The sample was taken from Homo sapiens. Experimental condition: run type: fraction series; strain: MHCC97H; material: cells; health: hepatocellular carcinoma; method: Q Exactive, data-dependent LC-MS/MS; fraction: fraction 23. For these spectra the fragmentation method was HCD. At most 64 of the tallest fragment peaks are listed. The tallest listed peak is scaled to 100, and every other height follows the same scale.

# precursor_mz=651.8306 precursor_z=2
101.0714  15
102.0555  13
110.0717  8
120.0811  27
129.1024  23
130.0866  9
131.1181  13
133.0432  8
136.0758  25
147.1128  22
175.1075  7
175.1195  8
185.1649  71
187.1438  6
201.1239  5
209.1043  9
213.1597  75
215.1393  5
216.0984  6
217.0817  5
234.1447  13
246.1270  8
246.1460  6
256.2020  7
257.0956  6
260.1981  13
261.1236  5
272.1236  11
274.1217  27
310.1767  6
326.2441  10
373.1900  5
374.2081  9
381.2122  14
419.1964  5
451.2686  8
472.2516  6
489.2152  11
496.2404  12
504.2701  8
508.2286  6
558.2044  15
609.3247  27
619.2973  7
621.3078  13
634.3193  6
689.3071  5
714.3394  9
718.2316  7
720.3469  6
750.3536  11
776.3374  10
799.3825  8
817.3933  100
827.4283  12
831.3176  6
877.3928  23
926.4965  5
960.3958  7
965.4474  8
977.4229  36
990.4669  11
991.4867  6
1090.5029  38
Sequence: IVIC[+57.0215]PTDEDLK, 90%
Calculated mass: 1301.6537 Da; Error: -5.4 ppm; Bonds covered: 8 of 10; Protein: Heterogeneous nuclear ribonucleoprotein U-like protein 1 (HNRNPUL1, Q9BUJ2); Position in protein: 529-539; Precursor neutral mass: 1301.647 Da; Order not shown by the fragments: I1-V2, E8-D9
Assignments:
y1 147.11
y2 260.20
y4 504.27
y5 619.30
y6 720.35
y7 817.39
y8 977.42
y8²⁺ 489.22
y9 1090.50
b2 213.16
b3 326.24
y1-H2O 129.10
y1-NH3 130.09
y7-H2O 799.38
y8-NH3 960.40
a2 185.16
int TD 217.08
int IC[+57.0215]-CO 246.13
int IC[+57.0215] 274.12
int VIC[+57.0215] 373.19
int PTDED 558.20
imm. E 102.06
imm. C(cam) 133.04